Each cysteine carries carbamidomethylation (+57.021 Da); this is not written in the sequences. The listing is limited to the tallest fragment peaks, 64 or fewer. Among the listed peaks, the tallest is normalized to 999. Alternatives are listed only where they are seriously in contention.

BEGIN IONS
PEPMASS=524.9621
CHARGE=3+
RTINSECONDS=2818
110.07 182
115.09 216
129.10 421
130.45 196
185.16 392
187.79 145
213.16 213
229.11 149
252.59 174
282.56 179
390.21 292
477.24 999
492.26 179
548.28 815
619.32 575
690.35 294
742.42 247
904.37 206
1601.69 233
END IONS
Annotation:
390.21: y(4)
477.24: y(5)
548.28: y(6)
619.32: y(7)
690.35: y(8)
213.16: b(2)
185.16: a(2)
Possible sequences:
1) IVKKDVEAAAASGSAR (90%)
Calculated mass: 1571.8631 Da | Mass error: +0.9 ppm | Explained intensity: 59% | Bonds covered: 6 of 15

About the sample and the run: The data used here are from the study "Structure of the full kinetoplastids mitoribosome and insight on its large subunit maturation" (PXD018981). The study's record names Leishmania tarentolae and Trypanosoma cruzi cruzi. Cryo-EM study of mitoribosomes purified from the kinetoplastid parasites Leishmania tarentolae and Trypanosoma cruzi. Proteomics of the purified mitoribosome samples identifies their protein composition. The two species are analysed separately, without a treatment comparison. Proteolysis: trypsin. Note that the instrument was Q Exactive.